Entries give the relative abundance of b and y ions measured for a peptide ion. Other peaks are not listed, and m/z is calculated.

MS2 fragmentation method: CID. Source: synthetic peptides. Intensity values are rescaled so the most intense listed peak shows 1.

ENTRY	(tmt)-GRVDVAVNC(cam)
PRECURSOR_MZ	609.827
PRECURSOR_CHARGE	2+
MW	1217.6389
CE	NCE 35
179.048/0.07 y(1);287.192/0.01 b(1);293.091/0.37 y(2);329.198/0.87 b(4)^2+;378.732/0.23 b(5)^2+
392.160/0.09 y(3);414.250/0.37 b(6)^2+;443.293/0.06 b(2);463.197/0.09 y(4);463.785/0.59 b(7)^2+
466.735/0.02 y(8)^2+;520.806/1.00 b(8)^2+;542.361/0.07 b(3);562.265/0.19 y(5);657.388/0.59 b(4)
756.457/0.14 b(5);827.494/0.27 b(6);926.562/0.51 b(7);1040.605/0.20 b(8)
END

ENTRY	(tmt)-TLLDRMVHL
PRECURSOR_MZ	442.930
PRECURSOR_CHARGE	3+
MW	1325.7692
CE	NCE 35
132.102/0.01 y(1);269.161/0.04 y(2);328.189/0.09 y(5)^2+;331.218/0.01 b(1);414.761/0.05 b(5)^2+
480.281/0.10 b(6)^2+;529.815/1.00 b(7)^2+;598.345/0.90 b(8)^2+;672.413/0.07 b(4)
END

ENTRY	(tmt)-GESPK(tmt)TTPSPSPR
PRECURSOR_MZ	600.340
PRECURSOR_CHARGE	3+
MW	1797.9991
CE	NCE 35
175.119/0.03 y(1);272.172/0.08 y(2);287.192/0.03 b(1);359.204/0.01 y(3);416.234/0.30 b(2)
421.722/0.02 y(8)^2+;456.257/0.14 y(4);479.292/0.34 b(5)^2+;503.266/0.15 b(3);529.816/0.39 b(6)^2+
543.289/0.07 y(5);580.340/0.79 b(7)^2+;628.866/0.02 b(8)^2+;640.341/0.56 y(6);648.877/0.26 y(10)^2+
672.382/0.51 b(9)^2+;692.393/0.44 y(11)^2+;720.909/0.03 b(10)^2+;741.389/0.17 y(7);756.915/0.10 y(12)^2+
764.425/1.00 b(11)^2+;812.951/0.39 b(12)^2+;842.437/0.12 y(8);957.577/0.01 b(5);1159.672/0.03 b(7)
END

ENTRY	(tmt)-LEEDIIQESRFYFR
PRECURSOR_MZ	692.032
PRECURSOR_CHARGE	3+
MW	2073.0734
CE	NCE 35
322.187/0.04 y(2);343.254/0.06 b(1);438.230/0.57 y(6)^2+;472.297/0.12 b(2);485.251/0.08 y(3)
502.751/0.02 y(7)^2+;566.780/0.04 y(8)^2+;601.339/0.11 b(3);623.322/0.05 y(9)^2+;632.319/0.18 y(4)
679.864/0.65 y(10)^2+;716.366/1.00 b(4);721.888/0.13 b(10)^2+;737.378/0.17 y(11)^2+;795.422/0.10 b(11)^2+
801.899/0.24 y(12)^2+;829.450/0.45 b(5);866.420/0.23 y(13)^2+;875.452/0.03 y(6);876.954/0.23 b(12)^2+
942.535/0.20 b(6);950.488/0.61 b(13)^2+;1070.593/0.06 b(7);1199.636/0.14 b(8)
END

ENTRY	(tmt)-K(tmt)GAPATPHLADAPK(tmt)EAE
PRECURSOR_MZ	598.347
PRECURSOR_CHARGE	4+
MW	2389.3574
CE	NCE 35
322.728/0.01 b(2)^2+;358.247/0.05 b(3)^2+;401.729/0.08 y(5)^2+;406.773/0.44 b(4)^2+;437.248/0.02 y(6)^2+
442.292/0.04 b(5)^2+;444.612/0.28 b(9)^3+;468.291/0.26 b(10)^3+;469.587/0.02 y(11)^3+;492.816/0.26 b(6)^2+
494.761/0.01 y(7)^2+;506.633/1.00 b(11)^3+;530.280/0.51 y(8)^2+;541.342/0.02 b(7)^2+;582.979/0.10 y(15)^3+
587.428/0.04 b(1);609.872/0.19 b(8)^2+;655.351/0.04 y(10)^2+;666.414/0.04 b(9)^2+;681.749/0.02 b(14)^3+
701.932/0.02 b(10)^2+;705.398/0.03 y(4);715.487/0.01 b(3);724.763/0.02 b(15)^3+;748.442/0.02 b(16)^3+
759.446/0.06 b(11)^2+;794.964/0.07 b(12)^2+;802.451/0.30 y(5);838.446/0.02 y(14)^2+;873.488/0.11 y(6)
984.624/0.02 b(6);988.515/0.09 y(7);1059.552/0.09 y(8);1172.636/0.02 y(9)
END

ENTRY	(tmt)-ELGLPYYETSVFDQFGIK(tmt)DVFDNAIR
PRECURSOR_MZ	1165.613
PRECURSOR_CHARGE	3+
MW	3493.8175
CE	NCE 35
359.213/0.07 b(1);472.297/0.08 b(2);473.283/0.35 y(4);529.318/0.25 b(3);588.310/0.02 y(5)
642.402/0.44 b(4);653.869/0.03 y(9)^2+;710.411/0.01 y(10)^2+;735.378/0.04 y(6);739.455/0.10 b(5)
812.456/0.06 y(12)^2+;834.447/0.34 y(7);876.486/0.55 y(13)^2+;902.518/0.11 b(6);933.999/0.06 y(14)^2+
949.474/0.09 y(8);1007.533/0.08 y(15)^2+;1057.068/0.04 y(16)^2+;1065.582/0.06 b(7);1100.584/0.07 y(17)^2+
1151.107/0.06 y(18)^2+;1194.624/0.09 b(8);1215.629/0.05 y(19)^2+;1273.683/0.09 b(18)^2+;1295.672/0.06 b(9)
1297.160/0.05 y(20)^2+;1306.732/0.08 y(9);1331.196/0.48 b(19)^2+;1378.692/0.04 y(21)^2+;1380.730/0.08 b(20)^2+
1382.704/0.05 b(10);1419.816/0.03 y(10);1427.219/1.00 y(22)^2+;1454.265/0.02 b(21)^2+;1476.837/0.10 y(11)
1481.773/0.04 b(11);1483.760/0.08 y(23)^2+;1512.271/0.91 y(24)^2+;1568.800/0.25 b(23)^2+;1604.318/0.06 b(24)^2+
1623.906/0.06 y(12);1628.841/0.05 b(12);1660.860/0.08 b(25)^2+;1743.868/0.33 b(13);1751.964/0.06 y(13)
1866.991/0.04 y(14);1871.927/0.02 b(14)
END

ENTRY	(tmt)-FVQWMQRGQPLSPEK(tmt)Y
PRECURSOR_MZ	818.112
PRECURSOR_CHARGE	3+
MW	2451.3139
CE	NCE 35
377.239/0.17 b(1);383.221/0.01 y(4)^2+;426.737/0.01 y(5)^2+;476.307/0.12 b(2);483.279/0.06 y(6)^2+
531.805/0.04 y(7)^2+;539.339/0.21 y(2);595.835/0.60 y(8)^2+;603.326/0.15 b(7)^2+;604.366/0.22 b(3)
631.837/0.19 b(8)^2+;668.382/0.03 y(3);695.866/0.54 b(9)^2+;702.396/0.03 y(10)^2+;744.393/0.86 b(10)^2+
765.434/0.64 y(4);766.425/0.25 y(11)^2+;790.445/0.14 b(4);800.935/0.18 b(11)^2+;831.945/0.08 y(12)^2+
844.451/0.26 b(12)^2+;852.466/0.32 y(5);892.977/0.01 b(13)^2+;921.485/0.15 b(5);924.985/0.14 y(13)^2+
957.498/0.26 b(14)^2+;965.551/1.00 y(6);989.014/0.33 y(14)^2+;1038.549/0.57 y(15)^2+;1049.544/0.11 b(6)
1062.603/0.42 y(7);1190.662/0.03 y(8);1205.645/0.03 b(7);1247.683/0.08 y(9);1262.667/0.10 b(8)
1390.725/0.12 b(9);1487.778/0.06 b(10);1531.843/0.01 y(11);1600.862/0.03 b(11);1687.894/0.06 b(12)
END

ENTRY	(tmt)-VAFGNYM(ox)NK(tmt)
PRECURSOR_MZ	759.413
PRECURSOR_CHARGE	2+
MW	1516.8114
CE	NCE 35
329.239/0.44 b(1);376.276/0.12 y(1);400.276/0.46 b(2);490.319/0.17 y(2);547.344/0.39 b(3)
559.779/0.02 y(7)^2+;595.297/0.03 y(8)^2+;604.366/0.14 b(4);637.354/0.08 y(3);718.409/1.00 b(5)
800.417/0.09 y(4);881.472/0.21 b(6);914.460/0.07 y(5);971.482/0.33 y(6);1028.507/0.07 b(7)
1118.550/0.24 y(7);1142.550/0.07 b(8);1189.587/0.40 y(8)
END

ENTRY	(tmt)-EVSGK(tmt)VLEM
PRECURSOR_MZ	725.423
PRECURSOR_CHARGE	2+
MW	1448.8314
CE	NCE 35
359.213/0.14 b(1);458.281/0.09 b(2);480.300/0.19 b(5)^2+;529.834/0.36 b(6)^2+;545.313/0.05 b(3)
546.320/0.01 y(8)^2+;586.376/0.45 b(7)^2+;602.335/0.02 b(4);650.897/1.00 b(8)^2+;848.511/0.02 y(5)
905.533/0.07 y(6);959.593/0.02 b(5);992.565/0.18 y(7);1058.661/0.01 b(6);1091.633/0.16 y(8)
END

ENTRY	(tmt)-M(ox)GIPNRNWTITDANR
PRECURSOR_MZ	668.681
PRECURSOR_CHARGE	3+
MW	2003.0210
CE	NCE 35
360.199/0.62 y(3);729.366/0.12 y(12)^2+;814.419/0.25 y(14)^2+;822.922/1.00 b(12)^2+;915.462/0.25 b(14)^2+
END

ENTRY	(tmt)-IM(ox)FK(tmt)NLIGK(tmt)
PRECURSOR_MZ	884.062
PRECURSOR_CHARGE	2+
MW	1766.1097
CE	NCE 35
343.254/0.27 b(1);376.276/0.28 y(1);387.258/0.02 y(5)^2+;433.297/1.00 y(2);490.290/0.10 b(2)
497.812/0.01 b(4)^2+;546.381/0.44 y(3);554.833/0.08 b(5)^2+;565.887/0.10 y(6)^2+;611.375/0.07 b(6)^2+
637.358/0.07 b(3);639.421/0.22 y(7)^2+;659.465/0.27 y(4);667.917/0.32 b(7)^2+;696.428/0.19 b(8)^2+
712.939/0.45 y(8)^2+;773.508/0.83 y(5);994.616/0.15 b(4);1108.659/0.13 b(5);1130.766/0.26 y(6)
1221.743/0.26 b(6);1277.835/0.18 y(7);1334.827/0.42 b(7);1391.849/0.19 b(8);1424.870/0.25 y(8)
END

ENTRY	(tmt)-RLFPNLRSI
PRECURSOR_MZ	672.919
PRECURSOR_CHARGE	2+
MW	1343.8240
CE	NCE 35
301.685/0.12 y(5)^2+;386.271/0.18 b(1);429.263/0.08 b(5)^2+;485.805/0.10 b(6)^2+;488.319/0.06 y(4)
499.355/0.06 b(2);563.856/1.00 b(7)^2+;602.362/0.04 y(5);607.372/0.82 b(8)^2+;646.424/0.16 b(3)
699.415/0.12 y(6);846.483/0.16 y(7);857.519/0.08 b(5);959.567/0.37 y(8);970.604/0.08 b(6)
END